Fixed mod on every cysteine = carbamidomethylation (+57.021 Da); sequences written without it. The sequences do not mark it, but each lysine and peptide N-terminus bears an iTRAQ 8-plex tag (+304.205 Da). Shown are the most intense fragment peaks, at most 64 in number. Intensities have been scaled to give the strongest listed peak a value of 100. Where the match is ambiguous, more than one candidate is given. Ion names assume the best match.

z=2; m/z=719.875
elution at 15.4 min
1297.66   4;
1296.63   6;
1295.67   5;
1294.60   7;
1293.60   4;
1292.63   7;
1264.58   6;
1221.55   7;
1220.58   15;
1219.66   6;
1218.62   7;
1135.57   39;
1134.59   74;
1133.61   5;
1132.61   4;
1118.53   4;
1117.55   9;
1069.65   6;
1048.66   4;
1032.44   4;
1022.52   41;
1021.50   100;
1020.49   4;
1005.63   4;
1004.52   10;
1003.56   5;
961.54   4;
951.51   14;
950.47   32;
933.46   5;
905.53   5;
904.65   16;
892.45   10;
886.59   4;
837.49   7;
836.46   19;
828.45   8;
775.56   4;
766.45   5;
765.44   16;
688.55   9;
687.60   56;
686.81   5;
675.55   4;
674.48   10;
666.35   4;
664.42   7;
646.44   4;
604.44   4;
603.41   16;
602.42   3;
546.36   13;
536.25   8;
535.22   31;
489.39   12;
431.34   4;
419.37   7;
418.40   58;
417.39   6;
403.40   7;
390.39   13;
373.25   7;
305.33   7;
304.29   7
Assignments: 1021.50 (y10+), 418.40 (b1+), 1022.52 (y10+ iso1), 950.47 (y9+), 535.22 (y5+), 836.46 (y8+), 603.41 (b3+), 765.44 (y7+), 904.65 (b6+), 951.51 (y9+ iso1), 390.39 (a1+), 489.39 (b2+), 1004.52 (y10-NH3+), 674.48 (b4+), 1117.55 (b9-H2O+), 536.25 (y5+ iso1), 664.42 (y6+), 373.25 (y3-H2O+), 837.49 (y8+ iso1), 419.37 (b1+ iso1), 304.29 (y2+), 1264.58 (b10+), 1003.56 (y10-H2O+), 905.53 (b6+ iso1), 933.46 (y9-NH3+), 766.45 (y7+ iso1), 886.59 (b6-H2O+), 775.56 (b5+), 961.54 (b7+), 1048.66 (b8+), 675.55 (b4+ iso1), 604.44 (b3+ iso1), 1005.63 (y10-NH3+ iso1)
Sequences that fit:
* IANATEGSSER - almost certain, 99%
Formula: C51[13C]7H99N18[15N]O23
Calculated monoisotopic mass: 1437.7366 Da
Neutral mass: 1437.735 Da
Order not shown by the fragments: none

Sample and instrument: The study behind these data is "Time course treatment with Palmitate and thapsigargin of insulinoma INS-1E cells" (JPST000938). Taxon: Rattus rattus. Experimental condition: material: INS-1E insulinoma cells; strain: INS-1E. Protease for the digest: trypsin. Instrument used: LTQ Orbitrap Velos. Fragmentation used: CID. Fragment tolerance: 0.5 m/z.